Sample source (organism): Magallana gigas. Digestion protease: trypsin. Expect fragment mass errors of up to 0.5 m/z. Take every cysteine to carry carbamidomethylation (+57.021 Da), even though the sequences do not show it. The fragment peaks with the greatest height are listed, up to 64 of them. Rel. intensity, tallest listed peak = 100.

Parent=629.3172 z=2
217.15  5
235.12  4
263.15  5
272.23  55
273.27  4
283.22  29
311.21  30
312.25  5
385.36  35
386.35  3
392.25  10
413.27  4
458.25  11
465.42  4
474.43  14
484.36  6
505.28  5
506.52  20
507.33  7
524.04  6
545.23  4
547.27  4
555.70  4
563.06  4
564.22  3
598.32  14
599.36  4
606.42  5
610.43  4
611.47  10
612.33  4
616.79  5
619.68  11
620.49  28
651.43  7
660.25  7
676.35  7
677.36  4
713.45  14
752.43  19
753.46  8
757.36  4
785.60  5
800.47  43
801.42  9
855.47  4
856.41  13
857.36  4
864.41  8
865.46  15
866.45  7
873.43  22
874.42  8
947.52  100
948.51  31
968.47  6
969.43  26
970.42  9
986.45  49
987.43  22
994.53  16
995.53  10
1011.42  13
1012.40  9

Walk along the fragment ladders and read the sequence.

In neutral form, the 2+ precursor at m/z 629.3172 has a mass of 1256.620 Da.

Series: y; read from: C-terminus; start: water plus a proton (19.018):
y2 272.23: +253.21 = maybe P + R; order not shown
y3 385.36: +113.13 = L/I
y4 484.36: +99.00 = V
y5 598.32: +113.96 = N
y6 713.45: +115.13 = D
y7 800.47: +87.02 = S
y8 947.52: +147.05 = F
Delta mass, final y ion to intact peptide (MH+): 310.11 = maybe F + Y, or M(+15.99) + Y; order not shown

The b series goes from the N-terminus, and its starting value is a proton (1.007):
b2 311.21: +310.20 = maybe F + Y, or M(+15.99) + Y; order not shown
b3 458.25: +147.04 = F
b4 545.23: +86.98 = S
b5 660.25: +115.02 = D
b7 873.43: +213.18 = maybe G + R, or N + V; order not shown
b8 986.45: +113.02 = L/I
From the last b ion to the whole peptide (MH+ - H2O): 253.17 = maybe P + R; order not shown

These steps get as far as [310.20]FSDNVL[253.21], leaving the gaps open. Mass does not tell L from I, so L stands for either.

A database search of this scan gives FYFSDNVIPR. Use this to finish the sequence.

310.20 Da is FY, whose residues add up to 310.132.
253.21 Da is PR, whose residues add up to 253.154.
Calculated mass 1256.619 Da; observed 1256.620 Da.

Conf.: 0.99
Interpreted peaks:
272.23 → y2+ +PR
385.36 → y3+ +I
484.36 → y4+ +V
598.32 → y5+ +N
713.45 → y6+ +D
800.47 → y7+ +S
947.52 → y8+ +F
474.43 → y8++
311.21 → b2+ +FY
458.25 → b3+ +F
545.23 → b4+ +S
660.25 → b5+ +D
873.43 → b7+ +NV
986.45 → b8+ +I
757.36 → b6-NH3+
855.47 → b7-H2O+
856.41 → b7-NH3+
968.47 → b8-H2O+
969.43 → b8-NH3+
283.22 → a2+
620.49 → precursor-H2O++
386.35 → y3+ isotope
599.36 → y5+ isotope
801.42 → y7+ isotope
857.36 → b7-NH3+ isotope
874.42 → b7+ isotope
948.51 → y8+ isotope
970.42 → b8-NH3+ isotope
987.43 → b8+ isotope